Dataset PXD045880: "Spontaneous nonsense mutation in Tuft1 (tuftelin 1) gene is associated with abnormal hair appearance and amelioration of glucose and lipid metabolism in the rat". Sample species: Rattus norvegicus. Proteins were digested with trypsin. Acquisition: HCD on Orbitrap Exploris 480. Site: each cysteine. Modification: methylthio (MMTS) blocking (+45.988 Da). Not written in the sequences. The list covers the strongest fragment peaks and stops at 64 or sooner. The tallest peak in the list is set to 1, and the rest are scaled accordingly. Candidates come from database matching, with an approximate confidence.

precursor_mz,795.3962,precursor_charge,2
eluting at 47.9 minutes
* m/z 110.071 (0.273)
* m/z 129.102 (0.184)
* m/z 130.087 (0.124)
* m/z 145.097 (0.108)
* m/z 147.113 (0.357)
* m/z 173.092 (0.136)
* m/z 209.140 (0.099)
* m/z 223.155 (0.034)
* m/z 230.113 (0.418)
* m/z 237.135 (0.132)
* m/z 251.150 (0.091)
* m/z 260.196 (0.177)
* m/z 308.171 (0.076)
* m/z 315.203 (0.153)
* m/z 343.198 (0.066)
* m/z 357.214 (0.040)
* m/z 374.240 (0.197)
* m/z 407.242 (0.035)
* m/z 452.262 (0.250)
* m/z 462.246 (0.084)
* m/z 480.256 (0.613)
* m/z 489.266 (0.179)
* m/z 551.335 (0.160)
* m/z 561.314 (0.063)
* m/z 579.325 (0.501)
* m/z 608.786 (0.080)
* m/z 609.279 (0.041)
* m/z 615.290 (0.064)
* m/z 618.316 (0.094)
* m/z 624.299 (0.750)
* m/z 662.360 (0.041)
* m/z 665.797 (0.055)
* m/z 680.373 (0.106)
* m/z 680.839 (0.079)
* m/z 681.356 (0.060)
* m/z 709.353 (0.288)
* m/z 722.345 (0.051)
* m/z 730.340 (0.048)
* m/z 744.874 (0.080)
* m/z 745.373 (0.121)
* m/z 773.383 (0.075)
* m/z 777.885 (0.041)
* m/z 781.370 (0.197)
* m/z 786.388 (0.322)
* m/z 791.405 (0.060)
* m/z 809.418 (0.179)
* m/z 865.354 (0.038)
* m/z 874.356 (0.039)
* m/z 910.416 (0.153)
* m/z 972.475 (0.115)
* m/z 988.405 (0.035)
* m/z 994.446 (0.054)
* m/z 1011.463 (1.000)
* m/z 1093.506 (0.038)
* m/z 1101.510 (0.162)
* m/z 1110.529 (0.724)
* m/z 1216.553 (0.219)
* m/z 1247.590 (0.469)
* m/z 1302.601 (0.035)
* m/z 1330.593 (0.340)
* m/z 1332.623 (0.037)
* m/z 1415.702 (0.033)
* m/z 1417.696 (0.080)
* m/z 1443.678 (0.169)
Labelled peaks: y1 +K at 147.113, y2 +L at 260.196, y3 +N at 374.240, y4 +D at 489.266, y5 +E at 618.316, y6 +Y at 781.370, y7 +E at 910.416, y8 +T at 1011.463, y9 +V at 1110.529, y10 +H at 1247.590, y10(2+) at 624.299, y11(2+) +L at 680.839, y12 +G at 1417.696, y12(2+) at 709.353, y13(2+) +A at 744.874, b2 +TA at 173.092, b3 +G at 230.113, b4 +L at 343.198, b5 +H at 480.256, b6 +V at 579.325, b7 +T at 680.373, b8 +E at 809.418, b9 +Y at 972.475, b10 +E at 1101.510, b11 +D at 1216.553, b12 +N at 1330.593, b12(2+) at 665.797, b13 +L at 1443.678, b13(2+) at 722.345, y1-H2O at 129.102, y1-NH3 at 130.087, y3-NH3 at 357.214, y8-NH3 at 994.446, y9-NH3 at 1093.506, y10-H2O(2+) at 615.290, b5-H2O at 462.246, b6-H2O at 561.314, b7-H2O at 662.360, b8-H2O at 791.405, a2 at 145.097, a4 at 315.203, a5 at 452.262, a12 at 1302.601, parent-H2O(2+) at 786.388, internal-HV-CO at 209.140, internal-LH-CO at 223.155, internal-HV at 237.135, internal-LH at 251.150, internal-GLH at 308.171, internal-GLHV at 407.242, imm. H at 110.071, y13(2+) 13C at 745.373
Call: TAGLHVTEYEDNLK [99%]
Formula: C69H108N18O25